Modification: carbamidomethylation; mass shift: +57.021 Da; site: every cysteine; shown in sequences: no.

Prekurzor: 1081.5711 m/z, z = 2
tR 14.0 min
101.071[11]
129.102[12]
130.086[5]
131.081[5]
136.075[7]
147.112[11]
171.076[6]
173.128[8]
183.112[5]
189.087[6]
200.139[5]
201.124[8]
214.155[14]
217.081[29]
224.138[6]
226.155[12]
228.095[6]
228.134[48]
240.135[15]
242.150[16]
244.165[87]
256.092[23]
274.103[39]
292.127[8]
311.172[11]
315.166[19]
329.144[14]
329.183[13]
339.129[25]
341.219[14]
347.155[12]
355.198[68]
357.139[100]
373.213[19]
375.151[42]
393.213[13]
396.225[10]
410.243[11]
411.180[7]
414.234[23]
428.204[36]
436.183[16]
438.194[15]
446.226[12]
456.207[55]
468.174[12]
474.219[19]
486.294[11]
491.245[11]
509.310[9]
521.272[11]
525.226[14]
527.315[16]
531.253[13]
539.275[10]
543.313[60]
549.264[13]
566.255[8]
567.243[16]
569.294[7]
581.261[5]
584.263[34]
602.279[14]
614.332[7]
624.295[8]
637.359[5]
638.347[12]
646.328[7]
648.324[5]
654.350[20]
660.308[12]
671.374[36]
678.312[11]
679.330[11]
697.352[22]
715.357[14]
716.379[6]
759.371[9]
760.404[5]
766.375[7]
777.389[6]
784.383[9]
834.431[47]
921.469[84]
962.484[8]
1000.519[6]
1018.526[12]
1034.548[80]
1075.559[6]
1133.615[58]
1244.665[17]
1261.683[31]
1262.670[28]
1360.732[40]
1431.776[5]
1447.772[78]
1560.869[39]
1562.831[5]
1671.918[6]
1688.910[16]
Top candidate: TDGTVQLSVQVISYQGIEPK
Match confidence: 99%
PTMs: none
Molecular formula: C95H156N24O33
Theoretical neutral mass: 2161.1267 Da
Share of listed intensity explained: 75%
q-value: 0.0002
Observed mass: 2161.128 Da
Fragment annotation: b(4)-18 = 357.139, y(2) = 244.165, y(8) = 921.469, y(9) = 1034.548, y(13) = 1447.772, y(3)-18 = 355.198, y(5) = 543.313, y(10) = 1133.615, b(5)-18 = 456.207, VQ internal = 228.134, y(7) = 834.431, b(4) = 375.151, y(12) = 1360.732, y(14) = 1560.869, b(3) = 274.103, y(6) = 671.374, b(6)-18 = 584.263, y(11) = 1261.683, b(2) = 217.081, b(3)-18 = 256.092, SVQV internal = 414.234, b(7)-18 = 697.352, y(6)-17 = 654.350, SVQ internal = 315.166, b(5) = 474.219, y(3) = 373.213, y(11)-17 = 1244.665, y(15) = 1688.910, QL internal = 242.150, SYQG internal = 436.183, b(6) = 602.279, VQL internal = 341.219, QL-28 internal = 214.155, b(7) = 715.357, TVQ internal = 329.183, a(5) = 446.226, y(1)-18 = 129.102, a(4) = 347.155, y(2)-18 = 226.155, TVQ-18 internal = 311.172, y(4) = 486.294, Q immonium = 101.071, y(1) = 147.112, b(8)-18 = 784.383, YQ internal = 292.127, TV internal = 201.124, TV-28 internal = 173.128, Y immonium = 136.075, a(2) = 189.087, y(15)-17 = 1671.918, y(1)-17 = 130.086, TV-18 internal = 183.112, VQ-28 internal = 200.139

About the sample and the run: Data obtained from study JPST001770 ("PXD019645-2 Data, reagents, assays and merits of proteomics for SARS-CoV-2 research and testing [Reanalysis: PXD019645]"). The enzyme used for digestion was trypsin. Spectra from Orbitrap Fusion Lumos.